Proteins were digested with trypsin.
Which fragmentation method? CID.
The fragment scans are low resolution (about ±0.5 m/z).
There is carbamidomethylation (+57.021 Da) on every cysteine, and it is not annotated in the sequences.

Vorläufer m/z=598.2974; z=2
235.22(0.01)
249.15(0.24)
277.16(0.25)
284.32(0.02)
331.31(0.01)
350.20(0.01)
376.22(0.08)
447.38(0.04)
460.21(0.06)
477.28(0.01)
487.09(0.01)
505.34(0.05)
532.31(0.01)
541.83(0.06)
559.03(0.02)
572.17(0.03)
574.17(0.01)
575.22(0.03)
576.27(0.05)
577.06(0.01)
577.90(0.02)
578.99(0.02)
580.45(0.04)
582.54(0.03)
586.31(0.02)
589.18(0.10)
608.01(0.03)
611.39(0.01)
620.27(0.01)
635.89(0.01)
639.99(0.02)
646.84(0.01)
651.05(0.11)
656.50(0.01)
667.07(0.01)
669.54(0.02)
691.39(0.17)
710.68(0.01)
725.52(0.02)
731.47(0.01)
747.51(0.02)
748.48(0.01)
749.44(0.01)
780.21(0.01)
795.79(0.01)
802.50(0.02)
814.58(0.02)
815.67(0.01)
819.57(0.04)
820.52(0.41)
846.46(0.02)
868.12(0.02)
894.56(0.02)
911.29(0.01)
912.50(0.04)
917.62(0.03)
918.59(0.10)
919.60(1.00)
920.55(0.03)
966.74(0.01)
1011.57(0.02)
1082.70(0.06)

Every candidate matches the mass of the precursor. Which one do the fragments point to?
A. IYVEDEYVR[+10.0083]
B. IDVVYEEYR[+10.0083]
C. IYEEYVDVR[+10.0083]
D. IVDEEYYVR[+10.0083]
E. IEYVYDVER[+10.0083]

A
b and y ions matched in the spectrum: 16 for A, 5 for B, 10 for C, 9 for D and 6 for E.

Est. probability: 0.99
Assignments:
919.60	y7
820.52	y6
277.16	b2
249.15	a2
691.39	y5
589.18	precursor-H2O++
376.22	b3
460.21	y7++
541.83	y8++
1082.70	y8
505.34	b4
576.27	y4
912.50	b7
447.38	y3
920.55	y7 13C
1011.57	b8